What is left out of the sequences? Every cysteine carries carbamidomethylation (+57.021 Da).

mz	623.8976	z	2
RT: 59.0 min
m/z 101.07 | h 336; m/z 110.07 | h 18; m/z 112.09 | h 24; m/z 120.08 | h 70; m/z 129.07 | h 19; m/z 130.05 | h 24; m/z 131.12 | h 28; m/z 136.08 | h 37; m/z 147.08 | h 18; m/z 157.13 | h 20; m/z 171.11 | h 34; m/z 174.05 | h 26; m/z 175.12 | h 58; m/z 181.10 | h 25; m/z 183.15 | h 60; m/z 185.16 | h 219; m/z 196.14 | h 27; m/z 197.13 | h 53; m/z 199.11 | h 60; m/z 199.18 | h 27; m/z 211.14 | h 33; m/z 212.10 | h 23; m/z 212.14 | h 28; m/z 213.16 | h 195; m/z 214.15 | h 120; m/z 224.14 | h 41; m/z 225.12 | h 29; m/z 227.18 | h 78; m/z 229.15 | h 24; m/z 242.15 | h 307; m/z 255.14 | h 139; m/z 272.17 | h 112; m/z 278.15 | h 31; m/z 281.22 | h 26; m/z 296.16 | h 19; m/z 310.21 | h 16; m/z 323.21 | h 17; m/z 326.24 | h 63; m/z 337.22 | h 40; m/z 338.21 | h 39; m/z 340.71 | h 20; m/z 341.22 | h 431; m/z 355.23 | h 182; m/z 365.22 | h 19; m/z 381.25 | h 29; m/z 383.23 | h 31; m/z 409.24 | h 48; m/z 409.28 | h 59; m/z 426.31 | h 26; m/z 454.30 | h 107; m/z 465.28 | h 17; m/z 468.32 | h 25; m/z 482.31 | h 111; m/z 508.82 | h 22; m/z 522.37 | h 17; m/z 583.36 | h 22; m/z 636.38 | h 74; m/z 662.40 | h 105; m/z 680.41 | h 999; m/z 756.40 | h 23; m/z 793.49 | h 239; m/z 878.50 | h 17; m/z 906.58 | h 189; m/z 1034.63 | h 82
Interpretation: VLQLLPTPIPR, 99%
Molecular formula: C59H103N15O14 | Monoisotopic mass: 1245.7809 Da | Precursor mass error: -0.2 ppm | Intensity explained: 83% | Neutral mass: 1245.781 Da
Peak assignments: 101.07 (Imm-Q), 112.09 (Imm-R-NH3), 171.11 (internal PT-CO), 175.12 (y1), 181.10 (internal PT-H2O), 183.15 (internal LP-CO), 185.16 (a2), 199.11 (internal PT), 199.18 (internal LL-CO), 211.14 (internal LP), 213.16 (b2), 214.15 (internal LQ-CO), 227.18 (internal LL), 242.15 (internal LQ), 255.14 (y2-NH3), 272.17 (y2), 278.15 (internal PTP-H2O), 296.16 (internal PTP), 323.21 (b3-H2O), 340.71 (y6++), 341.22 (b3), 355.23 (internal LQL), 409.24 (internal LPTP), 426.31 (a4), 454.30 (b4), 465.28 (y4-NH3), 468.32 (internal LQLL), 482.31 (y4), 508.82 (y9-H2O++), 583.36 (y5), 662.40 (y6-H2O), 680.41 (y6), 793.49 (y7), 906.58 (y8), 1034.63 (y9)

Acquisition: Sampled organism(s): Synechococcus elongatus PCC 7942 = FACHB-805. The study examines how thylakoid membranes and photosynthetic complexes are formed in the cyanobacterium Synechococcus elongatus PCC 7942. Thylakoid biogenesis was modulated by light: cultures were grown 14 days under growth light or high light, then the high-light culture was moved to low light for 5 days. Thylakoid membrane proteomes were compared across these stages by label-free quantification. Experimental condition: strain: PCC 7942; material: isolated thylakoid membranes; genotype: wild type; medium: BG11; treatment: growth light (40 µmol photons m-2 s-1); time: 14 days. The digestion used trypsin. Source instrument: Q Exactive.